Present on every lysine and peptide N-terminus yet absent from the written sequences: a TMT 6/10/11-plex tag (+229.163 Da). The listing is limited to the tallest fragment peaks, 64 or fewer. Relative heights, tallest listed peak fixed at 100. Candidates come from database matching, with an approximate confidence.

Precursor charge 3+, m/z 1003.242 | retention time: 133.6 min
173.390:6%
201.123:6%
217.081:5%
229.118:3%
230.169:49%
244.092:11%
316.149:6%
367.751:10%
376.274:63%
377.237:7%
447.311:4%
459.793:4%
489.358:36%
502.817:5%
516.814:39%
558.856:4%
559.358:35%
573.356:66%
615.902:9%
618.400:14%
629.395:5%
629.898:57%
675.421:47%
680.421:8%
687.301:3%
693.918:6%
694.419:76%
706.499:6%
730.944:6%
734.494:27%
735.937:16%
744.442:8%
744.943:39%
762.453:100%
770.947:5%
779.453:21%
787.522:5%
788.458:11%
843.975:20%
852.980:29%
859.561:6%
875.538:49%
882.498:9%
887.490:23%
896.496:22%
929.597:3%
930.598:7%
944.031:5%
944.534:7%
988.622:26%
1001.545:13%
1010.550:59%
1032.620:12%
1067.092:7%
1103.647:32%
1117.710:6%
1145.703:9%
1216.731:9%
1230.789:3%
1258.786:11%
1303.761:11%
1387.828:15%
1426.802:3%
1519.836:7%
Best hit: FKPSNLLETSESLDLLSGEIK
Conf.: almost certain, 99%
Alternative assignments: none close
Modified residues: only the fixed ones | Molecular formula: C127[13C]12H230N27[15N]3O42 | From protein: LD30122p (Vap33, Q9W4N8) | Protein positions: 181-201 | Species: Drosophila melanogaster | Order not shown by the fragments: P3-S4
Ion assignments: 376.274 is y1, 489.358 is y2, 618.400 is y3, 675.421 is y4, 762.453 is y5, 875.538 is y6, 988.622 is y7, 1103.647 is y8, 1216.731 is y9, 1303.761 is y10, 1519.836 is y12, 377.237 is b1, 734.494 is b2, 367.751 is b2^2, 459.793 is b4^2, 1032.620 is b5, 516.814 is b5^2, 1145.703 is b6, 573.356 is b6^2, 1258.786 is b7, 629.898 is b7^2, 1387.828 is b8, 694.419 is b8^2, 744.943 is b9^2, 788.458 is b10^2, 852.980 is b11^2, 896.496 is b12^2, 1010.550 is b14^2, 1067.092 is b15^2, 744.442 is y5-H2O, 735.937 is b9-H2O^2, 779.453 is b10-H2O^2, 843.975 is b11-H2O^2, 887.490 is b12-H2O^2, 944.031 is b13-H2O^2, 1001.545 is b14-H2O^2, 706.499 is a2, 1117.710 is a6, 1230.789 is a7, 201.123 is SL internal, 217.081 is SE internal, 229.118 is LD internal, 316.149 is SLD internal, 230.169 is tag ion, 944.534 is b13-H2O^2 M+1

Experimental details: Organism: Drosophila melanogaster. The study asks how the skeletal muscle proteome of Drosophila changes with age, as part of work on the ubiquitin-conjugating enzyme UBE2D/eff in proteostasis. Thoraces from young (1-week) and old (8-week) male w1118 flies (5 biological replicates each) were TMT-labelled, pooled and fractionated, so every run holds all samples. Sample details: run type: fraction series; strain: w1118; material: thorax (skeletal muscle), male; mixed conditions: age 1 week and 8 weeks; fraction: 2. Digestion of the proteins employed trypsin. Spectra were acquired by HCD fragmentation; the instrument was Orbitrap Fusion.